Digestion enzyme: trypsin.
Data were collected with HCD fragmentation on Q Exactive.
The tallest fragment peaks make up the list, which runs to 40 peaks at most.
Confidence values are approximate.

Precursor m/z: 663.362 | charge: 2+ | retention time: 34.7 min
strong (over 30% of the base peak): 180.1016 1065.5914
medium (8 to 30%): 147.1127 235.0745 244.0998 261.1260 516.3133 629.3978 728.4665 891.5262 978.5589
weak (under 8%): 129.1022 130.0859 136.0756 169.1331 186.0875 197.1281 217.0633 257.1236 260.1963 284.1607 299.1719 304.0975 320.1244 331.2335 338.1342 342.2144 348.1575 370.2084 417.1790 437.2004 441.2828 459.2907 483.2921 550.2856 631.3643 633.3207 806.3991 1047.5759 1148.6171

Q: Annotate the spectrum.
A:
* 129.1022 = y1-H2O
* 130.0859 = y1-NH3
* 136.0756 = imm. Y
* 147.1127 = y1
* 186.0875 = GQ internal
* 197.1281 = b2-CH4SO
* 217.0633 = M[Oxidation]S-H2O internal
* 235.0745 = M[Oxidation]S internal
* 257.1236 = GQA internal
* 260.1963 = y2
* 261.1260 = b2
* 284.1607 = b3-CH4SO
* 299.1719 = IGQ internal
* 320.1244 = SSY-H2O internal
* 331.2335 = y3
* 338.1342 = SSY internal
* 348.1575 = b3
* 370.2084 = IGQA internal
* 417.1790 = b4-H2O
* 437.2004 = SSYV internal
* 441.2828 = y4-H2O
* 459.2907 = y4
* 516.3133 = y5
* 629.3978 = y6
* 631.3643 = p-CH4SO^2
* 633.3207 = b6-CH4SO
* 728.4665 = y7
* 891.5262 = y8
* 978.5589 = y9
* 1047.5759 = y10-H2O
* 1065.5914 = y10

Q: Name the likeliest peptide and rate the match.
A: IM[Oxidation]SSYVIGQAIK (confident)

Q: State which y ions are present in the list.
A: y1, y2, y3, y4, y5, y6, y7, y8, y9 and y10.

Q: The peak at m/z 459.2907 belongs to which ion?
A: The peak at m/z 459.2907 belongs to y4, i.e. the last 4 residues (QAIK), charge 1+.